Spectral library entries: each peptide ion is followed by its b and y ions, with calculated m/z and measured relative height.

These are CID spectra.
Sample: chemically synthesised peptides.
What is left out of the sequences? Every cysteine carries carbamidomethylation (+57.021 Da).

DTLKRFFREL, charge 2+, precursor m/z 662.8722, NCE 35
417.246 2 y(3)
434.245 3 y(6)++
498.293 2 y(7)++
532.804 9 b(8)++
554.835 2 y(8)++
564.314 3 y(4)
597.325 15 b(9)++
605.359 100 y(9)++
614.362 3 b(5)
711.382 9 y(5)
908.499 2 b(7)

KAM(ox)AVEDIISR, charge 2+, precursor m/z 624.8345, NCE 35
200.139 5 b(2)
262.151 8 y(2)
347.175 5 b(3)
375.235 11 y(3)
418.212 4 b(4)
488.319 100 y(4)
494.263 1 b(9)++
517.280 19 b(5)
525.268 7 y(9)++
537.779 1 b(10)++
560.787 7 y(10)++
603.346 31 y(5)
646.323 6 b(6)
732.389 69 y(6)
761.350 54 b(7)
831.457 40 y(7)
874.434 8 b(8)
902.494 53 y(8)
987.518 12 b(9)
1049.530 27 y(9)
1074.550 4 b(10)
1120.567 48 y(10)

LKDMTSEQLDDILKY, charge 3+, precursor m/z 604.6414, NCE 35
182.081 5 y(1)
242.186 2 b(2)
310.176 8 y(2)
403.192 2 b(7)++
423.260 6 y(3)
440.245 2 y(7)++
467.221 4 b(8)++
488.254 2 b(4)
504.274 4 y(8)++
523.763 5 b(9)++
536.344 3 y(4)
568.795 2 y(9)++
581.276 6 b(10)++
589.301 3 b(5)
638.790 3 b(11)++
651.371 4 y(5)
662.835 2 y(11)++
676.333 2 b(6)
695.332 8 b(12)++
751.874 13 b(13)++
766.398 15 y(6)
785.869 2 y(13)++
805.376 5 b(7)
815.921 100 b(14)++
879.482 6 y(7)
933.435 3 b(8)
1007.541 1 y(8)
1502.741 3 b(13)

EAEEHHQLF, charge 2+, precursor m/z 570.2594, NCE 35
166.086 4 y(1)
201.087 1 b(2)
279.170 8 y(2)
330.130 1 b(3)
367.149 5 b(6)++
405.698 4 y(6)++
407.229 4 y(3)
431.178 34 b(7)++
459.172 3 b(4)
470.220 10 y(7)++
487.720 100 b(8)++
505.738 11 y(8)++
544.288 9 y(4)
596.231 3 b(5)
681.347 10 y(5)
733.290 11 b(6)
810.389 5 y(6)
861.349 12 b(7)
939.432 5 y(7)
974.433 5 b(8)

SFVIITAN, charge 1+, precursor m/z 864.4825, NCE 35
334.176 17 b(3)
418.230 15 y(4)
447.260 39 b(4)
531.314 9 y(5)
560.344 57 b(5)
630.382 2 y(6)
661.392 43 b(6)
732.429 100 b(7)

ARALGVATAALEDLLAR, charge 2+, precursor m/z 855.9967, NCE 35
359.240 1 y(3)
370.724 2 b(8)++
412.267 3 b(4)
441.761 2 b(10)++
472.324 64 y(4)
568.357 5 b(6)
587.351 18 y(5)
620.338 7 b(13)++
639.394 3 b(7)
676.880 3 b(14)++
716.394 5 y(6)
733.422 3 b(15)++
740.441 11 b(8)
742.428 4 y(15)++
768.941 6 b(16)++
811.478 19 b(9)
820.478 15 y(16)++
829.478 27 y(7)
882.516 8 b(10)
900.515 13 y(8)
971.552 8 y(9)
995.600 9 b(11)
1072.600 13 y(10)
1124.642 18 b(12)
1143.637 25 y(11)
1239.669 100 b(13)
1242.705 7 y(12)
1299.727 11 y(13)
1352.753 4 b(14)
1412.811 3 y(14)
1465.837 6 b(15)
1483.848 21 y(15)
1536.874 9 b(16)

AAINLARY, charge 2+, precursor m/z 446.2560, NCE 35
143.081 6 b(2)
182.081 19 y(1)
256.166 16 b(3)
261.655 1 y(4)++
318.677 2 y(5)++
338.182 20 y(2)
355.719 23 b(7)++
370.208 23 b(4)
375.219 95 y(6)++
409.219 100 y(3)
410.737 26 y(7)++
483.293 38 b(5)
522.303 38 y(4)
554.330 10 b(6)
636.346 86 y(5)
710.431 44 b(7)
749.430 28 y(6)
820.468 2 y(7)

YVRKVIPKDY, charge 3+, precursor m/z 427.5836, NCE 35
182.081 7 y(1)
213.105 7 y(3)++
261.632 9 y(4)++
263.139 6 b(2)
274.171 2 b(4)++
297.108 6 y(2)
318.174 5 y(5)++
323.705 25 b(5)++
367.708 18 y(6)++
380.247 68 b(6)++
419.240 14 b(3)
492.821 16 b(8)++
509.806 15 y(8)++
522.256 100 y(4)
547.335 17 b(4)
550.335 12 b(9)++
559.340 51 y(9)++
635.340 12 y(5)
646.404 11 b(5)
734.408 8 y(6)
759.488 10 b(6)

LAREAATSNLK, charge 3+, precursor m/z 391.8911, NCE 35
185.128 12 b(2)
235.640 4 b(4)++
271.158 20 b(5)++
281.663 44 y(5)++
306.677 32 b(6)++
317.182 12 y(6)++
341.230 8 b(3)
357.201 20 b(7)++
374.240 16 y(3)
461.272 52 y(4)
470.272 20 b(4)
495.272 32 y(9)++
514.280 8 b(10)++
530.791 84 y(10)++
541.309 24 b(5)
562.320 100 y(5)
612.346 28 b(6)
633.357 16 y(6)